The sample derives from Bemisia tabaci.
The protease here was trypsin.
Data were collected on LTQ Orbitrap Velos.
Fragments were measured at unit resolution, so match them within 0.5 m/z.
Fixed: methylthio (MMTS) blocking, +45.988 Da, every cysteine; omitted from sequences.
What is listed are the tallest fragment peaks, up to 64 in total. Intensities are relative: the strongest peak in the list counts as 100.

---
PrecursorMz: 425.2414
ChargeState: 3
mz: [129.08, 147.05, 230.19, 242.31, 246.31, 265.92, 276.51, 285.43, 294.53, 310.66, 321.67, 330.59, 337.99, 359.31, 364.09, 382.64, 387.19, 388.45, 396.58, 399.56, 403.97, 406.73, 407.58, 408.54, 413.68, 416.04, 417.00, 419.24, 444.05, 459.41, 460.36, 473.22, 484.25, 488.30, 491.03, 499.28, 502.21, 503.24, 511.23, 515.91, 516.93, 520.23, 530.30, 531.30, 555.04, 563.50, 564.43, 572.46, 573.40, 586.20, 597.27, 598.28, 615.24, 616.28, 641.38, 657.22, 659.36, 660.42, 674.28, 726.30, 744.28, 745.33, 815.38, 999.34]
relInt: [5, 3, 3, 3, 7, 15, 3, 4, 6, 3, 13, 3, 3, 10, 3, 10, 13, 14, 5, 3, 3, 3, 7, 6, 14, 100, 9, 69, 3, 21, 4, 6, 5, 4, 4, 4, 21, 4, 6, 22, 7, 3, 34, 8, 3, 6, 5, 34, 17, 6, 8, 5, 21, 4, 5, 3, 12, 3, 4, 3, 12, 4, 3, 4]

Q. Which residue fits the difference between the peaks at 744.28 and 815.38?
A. Gap: 71.10 | Match: alanine (A) | Residue mass: 71.04

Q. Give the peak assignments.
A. y1-H2O+ 129.08 | y1+ 147.05 | y5++ 265.92 | y6-NH3++ or y6-H2O++ 321.67 | y7++ 387.19 | precursor-H2O+++ 419.24 | y4+ 459.41 | y4+ M+1 460.36 | b4-H2O+ 484.25 | b4+ 502.21 | b4+ M+1 503.24 | y5+ 530.30 | y5+ M+1 531.30 | y10++ 572.46 | b5-H2O+ 597.27 | b5+ 615.24 | b5+ M+1 616.28 | y6-H2O+ 641.38 | y6+ 659.36 | y6+ M+1 660.42 | b6-H2O+ 726.30 | b6+ 744.28 | b6+ M+1 745.33 | b7+ 815.38

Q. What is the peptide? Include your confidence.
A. ERSEIEAALKK (prob. 99%)

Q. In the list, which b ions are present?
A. b4, b5, b6 and b7.

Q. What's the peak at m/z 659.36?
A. Ion y6+ is the peak at m/z 659.36: the last 6 residues (EAALKK), charge 1+.

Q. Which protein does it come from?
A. Multifunctional fusion protein (BEMITA_LOCUS764, A0A7S5HGP2), residues 49 to 59.

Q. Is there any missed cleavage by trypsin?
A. Number missed: 2, directly after R2 and K10.